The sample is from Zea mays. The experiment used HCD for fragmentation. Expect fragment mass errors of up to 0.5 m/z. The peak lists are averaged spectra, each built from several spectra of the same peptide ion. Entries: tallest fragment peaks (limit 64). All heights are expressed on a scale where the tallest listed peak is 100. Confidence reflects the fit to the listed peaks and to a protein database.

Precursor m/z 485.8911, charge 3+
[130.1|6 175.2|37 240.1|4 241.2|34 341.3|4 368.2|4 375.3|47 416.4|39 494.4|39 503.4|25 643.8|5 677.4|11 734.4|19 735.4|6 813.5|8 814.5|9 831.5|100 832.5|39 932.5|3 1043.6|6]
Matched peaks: y1 +R at 175.2, y3 +LS at 375.3, y4 +Q at 503.4, y6 +SS at 677.4, y7 +G at 734.4, y8 +P at 831.5, y8^2 at 416.4, y9^2 +R at 494.4, b3 +S[Phospho]AE at 368.2, y8-18 at 813.5, y8-17 at 814.5, b7-98^2 at 341.3, y7 isotope at 735.4, y8 isotope at 832.5
Suggested sequence: S[Phospho]AETRPGSSQLSR, 95%; or SAET[Phospho]RPGSSQLSR, 5%
Chemical formula: C54H95N20O25P; Residues the ladder does not order: S1-E3, L11-S12